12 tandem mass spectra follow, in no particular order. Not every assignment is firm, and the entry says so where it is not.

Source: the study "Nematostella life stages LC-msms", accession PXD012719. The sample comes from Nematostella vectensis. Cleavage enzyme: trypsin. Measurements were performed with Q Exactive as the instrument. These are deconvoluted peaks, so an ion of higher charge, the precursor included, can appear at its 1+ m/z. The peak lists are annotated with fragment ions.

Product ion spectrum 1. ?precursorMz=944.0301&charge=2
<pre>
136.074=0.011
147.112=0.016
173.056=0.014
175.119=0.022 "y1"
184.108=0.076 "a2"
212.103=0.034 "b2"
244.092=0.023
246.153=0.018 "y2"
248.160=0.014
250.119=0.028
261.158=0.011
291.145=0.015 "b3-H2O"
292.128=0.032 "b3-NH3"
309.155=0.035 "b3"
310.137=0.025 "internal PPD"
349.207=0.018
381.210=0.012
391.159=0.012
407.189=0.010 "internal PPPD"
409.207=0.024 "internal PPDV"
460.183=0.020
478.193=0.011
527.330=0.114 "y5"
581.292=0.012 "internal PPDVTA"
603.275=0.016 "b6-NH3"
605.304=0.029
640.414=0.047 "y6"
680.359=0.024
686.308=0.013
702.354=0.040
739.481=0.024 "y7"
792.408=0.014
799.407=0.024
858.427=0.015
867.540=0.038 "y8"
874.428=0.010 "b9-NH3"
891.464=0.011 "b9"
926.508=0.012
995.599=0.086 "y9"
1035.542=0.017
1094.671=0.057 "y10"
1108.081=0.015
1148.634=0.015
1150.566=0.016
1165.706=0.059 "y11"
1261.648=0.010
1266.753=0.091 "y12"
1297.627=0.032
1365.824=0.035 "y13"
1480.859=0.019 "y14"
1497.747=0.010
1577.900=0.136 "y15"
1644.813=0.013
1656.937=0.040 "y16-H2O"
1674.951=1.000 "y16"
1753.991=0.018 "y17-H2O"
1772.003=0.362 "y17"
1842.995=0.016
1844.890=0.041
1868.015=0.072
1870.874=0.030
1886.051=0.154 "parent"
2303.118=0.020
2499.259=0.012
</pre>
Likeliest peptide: NPPPDVTAVQQVLPAIAR at M+1 99%
Mods: none; Molecular formula: C84H140N24O25; Calculated monoisotopic mass: 1885.0421 Da

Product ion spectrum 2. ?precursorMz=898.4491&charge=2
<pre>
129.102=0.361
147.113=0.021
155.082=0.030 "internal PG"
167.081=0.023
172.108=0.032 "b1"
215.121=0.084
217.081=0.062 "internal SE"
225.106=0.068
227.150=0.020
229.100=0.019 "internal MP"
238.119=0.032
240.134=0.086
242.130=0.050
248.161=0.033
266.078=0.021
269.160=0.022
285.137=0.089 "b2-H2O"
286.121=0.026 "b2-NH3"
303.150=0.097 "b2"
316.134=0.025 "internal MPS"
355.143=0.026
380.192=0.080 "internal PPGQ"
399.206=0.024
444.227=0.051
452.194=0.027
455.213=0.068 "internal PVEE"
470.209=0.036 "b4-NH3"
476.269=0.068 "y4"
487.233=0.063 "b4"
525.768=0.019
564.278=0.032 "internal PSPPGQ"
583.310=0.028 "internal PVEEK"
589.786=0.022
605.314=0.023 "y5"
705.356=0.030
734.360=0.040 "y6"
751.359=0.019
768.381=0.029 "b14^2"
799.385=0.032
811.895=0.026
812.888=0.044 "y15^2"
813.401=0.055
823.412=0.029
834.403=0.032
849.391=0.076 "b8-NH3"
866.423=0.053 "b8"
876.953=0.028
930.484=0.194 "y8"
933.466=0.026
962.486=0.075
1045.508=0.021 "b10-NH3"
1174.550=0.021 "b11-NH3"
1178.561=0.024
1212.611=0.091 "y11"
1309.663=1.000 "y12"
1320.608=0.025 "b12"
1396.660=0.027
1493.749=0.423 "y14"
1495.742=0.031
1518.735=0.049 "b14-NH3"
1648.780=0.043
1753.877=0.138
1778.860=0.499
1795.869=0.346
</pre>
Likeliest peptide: (carb)-KMPSPPGQPVEEKSEL 80%

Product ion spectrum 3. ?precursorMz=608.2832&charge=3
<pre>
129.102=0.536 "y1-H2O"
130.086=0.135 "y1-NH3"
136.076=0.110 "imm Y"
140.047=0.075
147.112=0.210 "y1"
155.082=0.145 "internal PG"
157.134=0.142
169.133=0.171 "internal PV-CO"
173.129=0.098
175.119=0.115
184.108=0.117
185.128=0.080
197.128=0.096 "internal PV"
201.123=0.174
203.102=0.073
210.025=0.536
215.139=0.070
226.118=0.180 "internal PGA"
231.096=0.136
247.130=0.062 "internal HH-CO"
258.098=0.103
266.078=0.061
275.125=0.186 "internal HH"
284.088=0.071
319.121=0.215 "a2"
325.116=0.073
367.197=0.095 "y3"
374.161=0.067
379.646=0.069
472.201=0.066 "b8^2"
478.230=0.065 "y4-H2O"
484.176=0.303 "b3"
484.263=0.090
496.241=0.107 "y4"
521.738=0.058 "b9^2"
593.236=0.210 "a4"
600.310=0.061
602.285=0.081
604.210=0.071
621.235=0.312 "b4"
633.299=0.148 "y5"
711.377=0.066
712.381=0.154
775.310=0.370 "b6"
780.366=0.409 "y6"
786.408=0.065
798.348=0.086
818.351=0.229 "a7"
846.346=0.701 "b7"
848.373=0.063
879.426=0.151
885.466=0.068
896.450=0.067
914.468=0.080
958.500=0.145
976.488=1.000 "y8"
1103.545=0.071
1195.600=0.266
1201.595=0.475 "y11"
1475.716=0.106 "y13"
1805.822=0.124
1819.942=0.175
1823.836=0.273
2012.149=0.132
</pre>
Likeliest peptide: C(cam)WHHPGAPVFHEGYK at M+1 99%
Mods: carbamidomethylation on C1; Molecular formula: C85H112N24O20S; Calculated monoisotopic mass: 1820.8205 Da

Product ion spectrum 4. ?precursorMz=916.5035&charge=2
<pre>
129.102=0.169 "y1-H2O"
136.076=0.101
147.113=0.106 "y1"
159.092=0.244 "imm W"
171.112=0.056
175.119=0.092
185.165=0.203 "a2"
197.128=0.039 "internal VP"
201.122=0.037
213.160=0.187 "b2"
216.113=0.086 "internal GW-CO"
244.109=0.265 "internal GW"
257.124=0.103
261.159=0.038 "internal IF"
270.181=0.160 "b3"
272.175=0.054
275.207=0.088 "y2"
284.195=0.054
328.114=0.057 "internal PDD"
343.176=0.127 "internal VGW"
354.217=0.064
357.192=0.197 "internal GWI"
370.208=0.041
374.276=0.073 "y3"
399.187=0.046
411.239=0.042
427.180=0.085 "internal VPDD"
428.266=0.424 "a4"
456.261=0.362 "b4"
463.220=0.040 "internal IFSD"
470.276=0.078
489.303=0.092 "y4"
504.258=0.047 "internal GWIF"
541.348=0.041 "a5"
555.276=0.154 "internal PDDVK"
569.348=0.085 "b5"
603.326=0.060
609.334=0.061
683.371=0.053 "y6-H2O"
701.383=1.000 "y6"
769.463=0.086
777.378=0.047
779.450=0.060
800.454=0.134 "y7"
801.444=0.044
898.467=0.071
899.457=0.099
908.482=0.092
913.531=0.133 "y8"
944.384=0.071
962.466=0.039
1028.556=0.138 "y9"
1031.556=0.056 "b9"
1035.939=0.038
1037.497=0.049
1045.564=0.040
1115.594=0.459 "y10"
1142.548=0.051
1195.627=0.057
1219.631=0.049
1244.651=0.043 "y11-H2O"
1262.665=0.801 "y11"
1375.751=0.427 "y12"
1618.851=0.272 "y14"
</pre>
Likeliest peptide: IVGWIFSDLVPDDVKK at M+1 99%
Mods: none; Molecular formula: C87H135N19O24; Calculated monoisotopic mass: 1829.9927 Da

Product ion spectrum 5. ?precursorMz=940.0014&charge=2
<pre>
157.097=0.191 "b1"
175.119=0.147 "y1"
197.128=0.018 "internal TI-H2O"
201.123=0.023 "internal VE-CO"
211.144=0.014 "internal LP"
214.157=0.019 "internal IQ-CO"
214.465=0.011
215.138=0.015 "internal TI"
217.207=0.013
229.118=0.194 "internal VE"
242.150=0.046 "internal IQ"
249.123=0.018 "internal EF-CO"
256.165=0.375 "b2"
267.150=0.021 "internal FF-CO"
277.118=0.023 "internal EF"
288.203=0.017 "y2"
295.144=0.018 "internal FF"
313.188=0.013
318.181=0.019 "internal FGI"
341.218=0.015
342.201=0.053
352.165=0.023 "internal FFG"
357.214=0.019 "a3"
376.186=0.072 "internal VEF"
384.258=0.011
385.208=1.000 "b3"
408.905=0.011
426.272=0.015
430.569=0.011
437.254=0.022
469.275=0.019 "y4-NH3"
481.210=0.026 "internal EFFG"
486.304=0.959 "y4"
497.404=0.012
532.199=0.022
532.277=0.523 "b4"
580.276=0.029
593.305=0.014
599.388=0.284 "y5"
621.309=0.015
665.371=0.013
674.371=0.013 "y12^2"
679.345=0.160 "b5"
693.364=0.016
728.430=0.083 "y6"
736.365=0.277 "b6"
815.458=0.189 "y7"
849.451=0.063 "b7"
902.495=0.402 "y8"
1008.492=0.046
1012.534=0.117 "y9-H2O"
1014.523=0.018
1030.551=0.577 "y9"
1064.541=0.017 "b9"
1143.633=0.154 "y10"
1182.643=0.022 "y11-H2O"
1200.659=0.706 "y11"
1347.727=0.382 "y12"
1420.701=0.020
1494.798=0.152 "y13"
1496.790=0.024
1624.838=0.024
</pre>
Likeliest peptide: (carb)-IVEFFGIQSSELPTIR 90%
Mods: carbamylation on the N-terminus; Molecular formula: C86H135N21O26; Calculated monoisotopic mass: 1877.9887 Da

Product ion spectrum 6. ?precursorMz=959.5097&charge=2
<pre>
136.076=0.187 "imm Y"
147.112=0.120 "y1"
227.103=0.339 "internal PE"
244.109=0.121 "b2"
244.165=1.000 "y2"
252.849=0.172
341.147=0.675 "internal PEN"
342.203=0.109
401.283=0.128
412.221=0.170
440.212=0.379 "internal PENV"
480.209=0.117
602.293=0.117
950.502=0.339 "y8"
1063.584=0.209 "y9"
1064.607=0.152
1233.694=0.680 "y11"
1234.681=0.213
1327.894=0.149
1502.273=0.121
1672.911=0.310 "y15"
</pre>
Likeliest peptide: GWPENVGILAMELYVPK at M+2 90%
Mods: none; Molecular formula: C90H138N20O24S; Calculated monoisotopic mass: 1914.9914 Da

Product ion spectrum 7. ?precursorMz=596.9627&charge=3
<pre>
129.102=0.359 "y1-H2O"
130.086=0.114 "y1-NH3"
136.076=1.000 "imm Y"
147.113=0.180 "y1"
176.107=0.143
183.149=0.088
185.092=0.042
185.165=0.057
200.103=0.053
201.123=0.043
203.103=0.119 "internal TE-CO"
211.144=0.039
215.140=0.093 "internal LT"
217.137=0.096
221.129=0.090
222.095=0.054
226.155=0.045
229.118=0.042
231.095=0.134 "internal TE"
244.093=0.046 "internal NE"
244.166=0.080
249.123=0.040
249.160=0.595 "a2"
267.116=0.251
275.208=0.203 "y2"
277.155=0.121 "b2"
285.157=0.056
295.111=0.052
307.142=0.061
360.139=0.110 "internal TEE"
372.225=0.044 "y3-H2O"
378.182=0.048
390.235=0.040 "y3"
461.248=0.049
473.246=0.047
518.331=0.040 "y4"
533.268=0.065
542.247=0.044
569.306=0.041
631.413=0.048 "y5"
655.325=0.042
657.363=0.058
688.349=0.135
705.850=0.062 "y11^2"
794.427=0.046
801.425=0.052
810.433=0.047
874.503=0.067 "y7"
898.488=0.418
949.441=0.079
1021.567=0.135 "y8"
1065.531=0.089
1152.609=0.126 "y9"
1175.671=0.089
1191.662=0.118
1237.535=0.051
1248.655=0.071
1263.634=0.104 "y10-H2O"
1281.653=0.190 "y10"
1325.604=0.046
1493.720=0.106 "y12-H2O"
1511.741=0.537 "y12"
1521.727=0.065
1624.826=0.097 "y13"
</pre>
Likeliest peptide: YLTEEMFNELKDKK at M+1 90%
Mods: none; Molecular formula: C80H126N18O26S; Calculated monoisotopic mass: 1786.8811 Da

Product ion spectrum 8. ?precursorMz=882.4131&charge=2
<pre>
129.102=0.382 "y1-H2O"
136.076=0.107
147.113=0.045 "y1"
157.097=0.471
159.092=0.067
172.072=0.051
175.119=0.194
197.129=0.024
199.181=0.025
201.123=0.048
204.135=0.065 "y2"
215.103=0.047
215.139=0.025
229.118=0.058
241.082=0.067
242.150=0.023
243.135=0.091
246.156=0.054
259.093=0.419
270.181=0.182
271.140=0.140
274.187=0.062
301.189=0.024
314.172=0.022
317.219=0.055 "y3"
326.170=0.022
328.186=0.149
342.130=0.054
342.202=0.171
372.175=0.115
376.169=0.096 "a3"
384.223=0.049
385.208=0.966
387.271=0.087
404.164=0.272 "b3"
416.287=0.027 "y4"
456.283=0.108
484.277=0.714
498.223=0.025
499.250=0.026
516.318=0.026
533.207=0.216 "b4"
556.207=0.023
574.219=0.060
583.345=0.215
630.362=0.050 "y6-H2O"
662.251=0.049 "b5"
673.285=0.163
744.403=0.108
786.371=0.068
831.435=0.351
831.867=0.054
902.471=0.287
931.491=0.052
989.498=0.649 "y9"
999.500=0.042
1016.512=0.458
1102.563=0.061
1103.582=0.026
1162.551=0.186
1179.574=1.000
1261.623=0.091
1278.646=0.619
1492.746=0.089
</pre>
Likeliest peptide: C(pyrocam)FIEEIPDETMVIGK 40%

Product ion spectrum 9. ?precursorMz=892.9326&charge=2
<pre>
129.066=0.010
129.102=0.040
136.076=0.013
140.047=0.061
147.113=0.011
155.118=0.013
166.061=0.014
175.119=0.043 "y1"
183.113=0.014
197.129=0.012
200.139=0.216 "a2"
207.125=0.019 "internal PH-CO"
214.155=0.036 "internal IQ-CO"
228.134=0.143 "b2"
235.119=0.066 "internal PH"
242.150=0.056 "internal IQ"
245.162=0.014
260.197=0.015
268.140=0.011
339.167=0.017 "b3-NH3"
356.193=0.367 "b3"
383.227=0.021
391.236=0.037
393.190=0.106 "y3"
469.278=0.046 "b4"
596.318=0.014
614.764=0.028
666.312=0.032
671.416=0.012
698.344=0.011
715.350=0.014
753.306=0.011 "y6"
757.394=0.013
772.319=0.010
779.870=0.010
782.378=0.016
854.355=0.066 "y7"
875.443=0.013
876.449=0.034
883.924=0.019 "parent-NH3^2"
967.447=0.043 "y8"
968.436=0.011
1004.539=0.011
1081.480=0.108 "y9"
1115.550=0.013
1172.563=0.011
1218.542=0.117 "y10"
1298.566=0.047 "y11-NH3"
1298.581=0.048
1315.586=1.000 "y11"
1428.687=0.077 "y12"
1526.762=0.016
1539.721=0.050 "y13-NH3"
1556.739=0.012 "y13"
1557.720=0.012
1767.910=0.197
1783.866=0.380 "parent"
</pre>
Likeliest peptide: NIQLPHNLTNMDMSR at M+1 99%
Mods: none; Molecular formula: C73H122N24O24S2; Calculated monoisotopic mass: 1782.8505 Da

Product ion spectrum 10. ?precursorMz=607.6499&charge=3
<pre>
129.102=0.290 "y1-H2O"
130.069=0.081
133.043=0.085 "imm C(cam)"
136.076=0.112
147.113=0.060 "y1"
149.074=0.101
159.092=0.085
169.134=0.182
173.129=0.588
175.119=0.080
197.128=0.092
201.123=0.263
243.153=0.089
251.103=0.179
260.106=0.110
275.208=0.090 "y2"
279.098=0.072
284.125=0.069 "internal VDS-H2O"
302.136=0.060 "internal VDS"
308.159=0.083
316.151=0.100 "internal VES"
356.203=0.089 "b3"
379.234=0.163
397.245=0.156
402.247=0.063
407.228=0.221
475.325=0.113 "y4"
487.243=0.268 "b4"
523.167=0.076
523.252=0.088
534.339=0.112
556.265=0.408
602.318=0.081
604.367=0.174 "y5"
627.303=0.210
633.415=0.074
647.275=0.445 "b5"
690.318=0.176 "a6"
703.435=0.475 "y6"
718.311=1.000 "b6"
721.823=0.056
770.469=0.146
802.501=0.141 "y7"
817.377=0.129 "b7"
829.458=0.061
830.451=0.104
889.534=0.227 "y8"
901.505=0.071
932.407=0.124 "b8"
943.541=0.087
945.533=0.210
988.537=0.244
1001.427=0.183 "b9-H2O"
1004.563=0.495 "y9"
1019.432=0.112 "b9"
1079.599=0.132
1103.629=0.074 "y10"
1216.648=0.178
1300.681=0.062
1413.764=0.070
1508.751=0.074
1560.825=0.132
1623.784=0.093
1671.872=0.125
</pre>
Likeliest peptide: (carb)-RGVMC(cam)AVDSVVESLKK 80%

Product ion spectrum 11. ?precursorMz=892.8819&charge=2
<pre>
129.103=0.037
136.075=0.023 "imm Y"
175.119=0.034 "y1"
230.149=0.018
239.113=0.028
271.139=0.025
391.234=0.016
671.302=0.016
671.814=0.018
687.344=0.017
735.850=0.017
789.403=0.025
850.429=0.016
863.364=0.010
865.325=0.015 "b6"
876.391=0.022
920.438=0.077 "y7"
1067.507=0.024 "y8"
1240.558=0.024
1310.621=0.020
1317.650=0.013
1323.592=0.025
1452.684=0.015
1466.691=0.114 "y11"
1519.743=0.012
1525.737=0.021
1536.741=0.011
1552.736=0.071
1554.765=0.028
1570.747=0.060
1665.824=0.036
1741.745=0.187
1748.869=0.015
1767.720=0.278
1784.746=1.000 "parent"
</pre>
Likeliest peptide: (carb)-C(cam)DRNEFPGNQWYR 35%

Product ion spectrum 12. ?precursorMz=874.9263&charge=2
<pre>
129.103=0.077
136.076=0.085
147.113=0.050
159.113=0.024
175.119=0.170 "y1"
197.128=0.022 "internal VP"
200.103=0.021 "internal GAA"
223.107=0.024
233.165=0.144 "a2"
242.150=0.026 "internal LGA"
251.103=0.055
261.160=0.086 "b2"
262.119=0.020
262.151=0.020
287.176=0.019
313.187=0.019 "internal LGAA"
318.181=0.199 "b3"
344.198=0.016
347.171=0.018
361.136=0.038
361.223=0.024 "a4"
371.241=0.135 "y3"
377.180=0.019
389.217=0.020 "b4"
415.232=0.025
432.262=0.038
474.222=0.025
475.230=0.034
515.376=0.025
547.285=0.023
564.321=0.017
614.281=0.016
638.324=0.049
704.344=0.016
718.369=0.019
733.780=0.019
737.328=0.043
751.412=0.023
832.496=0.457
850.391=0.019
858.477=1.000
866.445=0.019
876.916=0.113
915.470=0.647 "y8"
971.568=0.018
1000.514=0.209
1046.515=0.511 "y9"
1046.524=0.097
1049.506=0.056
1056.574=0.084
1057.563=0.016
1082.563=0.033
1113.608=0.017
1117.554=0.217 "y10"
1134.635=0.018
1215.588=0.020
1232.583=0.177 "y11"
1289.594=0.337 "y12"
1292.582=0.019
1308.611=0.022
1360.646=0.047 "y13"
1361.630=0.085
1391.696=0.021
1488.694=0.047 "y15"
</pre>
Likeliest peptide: FLGAAGN(deam)AMPTSC(cam)VPVR 99%
Mods: deamidation on N7 and carbamidomethylation on C13; Molecular formula: C75H121N21O23S2; Calculated monoisotopic mass: 1747.8386 Da